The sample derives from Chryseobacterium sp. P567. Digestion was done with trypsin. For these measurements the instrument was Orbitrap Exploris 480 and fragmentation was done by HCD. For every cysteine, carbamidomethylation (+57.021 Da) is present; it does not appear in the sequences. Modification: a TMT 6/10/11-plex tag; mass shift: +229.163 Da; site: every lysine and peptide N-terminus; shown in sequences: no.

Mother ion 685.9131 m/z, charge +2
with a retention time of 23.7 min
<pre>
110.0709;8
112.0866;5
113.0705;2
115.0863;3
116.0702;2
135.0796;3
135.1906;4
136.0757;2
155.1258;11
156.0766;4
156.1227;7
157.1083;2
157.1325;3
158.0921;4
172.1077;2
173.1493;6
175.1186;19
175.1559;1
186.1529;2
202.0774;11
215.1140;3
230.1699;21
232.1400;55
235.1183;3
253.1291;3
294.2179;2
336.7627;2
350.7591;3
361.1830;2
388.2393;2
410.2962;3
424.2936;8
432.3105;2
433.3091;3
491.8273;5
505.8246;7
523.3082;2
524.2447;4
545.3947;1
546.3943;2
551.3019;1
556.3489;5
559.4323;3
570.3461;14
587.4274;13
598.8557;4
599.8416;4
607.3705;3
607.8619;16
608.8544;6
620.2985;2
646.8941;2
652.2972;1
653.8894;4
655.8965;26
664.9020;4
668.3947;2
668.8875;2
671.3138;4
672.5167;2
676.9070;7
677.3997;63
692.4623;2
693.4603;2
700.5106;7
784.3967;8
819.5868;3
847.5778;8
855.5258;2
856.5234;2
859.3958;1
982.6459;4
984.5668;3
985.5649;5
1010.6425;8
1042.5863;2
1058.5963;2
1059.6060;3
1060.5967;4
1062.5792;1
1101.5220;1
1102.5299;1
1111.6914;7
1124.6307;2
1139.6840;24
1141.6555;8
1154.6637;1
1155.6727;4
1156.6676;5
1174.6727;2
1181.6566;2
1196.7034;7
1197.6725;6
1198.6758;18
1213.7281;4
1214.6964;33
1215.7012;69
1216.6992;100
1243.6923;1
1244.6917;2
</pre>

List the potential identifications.
KLFYEGR
Estimated probability: 99%

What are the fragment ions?
- Imm-R-NH3, 112.0866
- Imm-Y, 136.0757
- y1-H2O, 157.1083
- y1-NH3, 158.0921
- y1, 175.1186
- y2-NH3, 215.1140
- intact tag, 230.1699
- y2, 232.1400
- y3, 361.1830
- b4++, 505.8246
- y4, 524.2447
- a1, 559.4323
- b5++, 570.3461
- b1, 587.4274
- b6++, 598.8557
- y5, 671.3138
- a2, 672.5167
- p-H2O++, 676.9070
- p-NH3++, 677.3997
- b2, 700.5106
- y6, 784.3967
- a3, 819.5868
- b3, 847.5778
- a4, 982.6459
- b4, 1010.6425
- a5, 1111.6914
- b5, 1139.6840
- b6, 1196.7034

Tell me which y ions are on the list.
y1, y2, y3, y4, y5 and y6.

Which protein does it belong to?
C-type cytochrome (EU348_12585, A0A411DNM5, Chryseobacterium indologenes), residues 66 to 72.

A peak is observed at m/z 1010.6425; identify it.
The ion b4 accounts for m/z 1010.6425: the first 4 residues (KLFY), charge 1+.

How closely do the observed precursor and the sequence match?
A theoretical m/z of 685.9135 puts the error at -0.5 ppm.